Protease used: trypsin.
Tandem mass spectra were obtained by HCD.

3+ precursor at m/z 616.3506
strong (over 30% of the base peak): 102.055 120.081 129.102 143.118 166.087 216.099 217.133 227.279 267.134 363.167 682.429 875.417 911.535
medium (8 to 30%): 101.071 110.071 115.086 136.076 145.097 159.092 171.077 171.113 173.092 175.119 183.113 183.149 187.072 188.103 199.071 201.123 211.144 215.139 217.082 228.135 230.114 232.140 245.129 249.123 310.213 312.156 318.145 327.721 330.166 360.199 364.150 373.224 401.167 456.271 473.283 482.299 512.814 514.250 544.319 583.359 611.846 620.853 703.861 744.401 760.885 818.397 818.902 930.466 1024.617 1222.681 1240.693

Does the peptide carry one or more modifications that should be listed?
None to report.

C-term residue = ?
F (phenylalanine).

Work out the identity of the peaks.
166.087: y1
267.134: y2
245.129: b2
373.224: b3
583.359: b5
682.429: b6
911.535: b9
456.271: b9^2
1024.617: b10
512.814: b10^2
1240.693: b12
620.853: b12^2
249.123: y2-18
363.167: y3-18
364.150: y3-17
1222.681: b12-18
611.846: b12-18^2
217.133: a2
143.118: int GI-28
145.097: int TA-28
171.113: int GI
173.092: int TA
183.113: int VT-18
183.149: int PL-28
188.103: int NT-28
199.071: int ES-18
201.123: int VT
211.144: int PL
216.099: int NT
217.082: int ES
228.135: int LN
230.114: int TAG
310.213: int PLV
312.156: int IES-18
330.166: int IES
482.299: int PLVTA
102.055: imm E
120.081: imm F

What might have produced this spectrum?
1) PFKPLVTAGIESLLNTF | 99%

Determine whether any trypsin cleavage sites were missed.
The peptide contains none.

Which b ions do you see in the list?
b2, b3, b5, b6, b9, b10 and b12.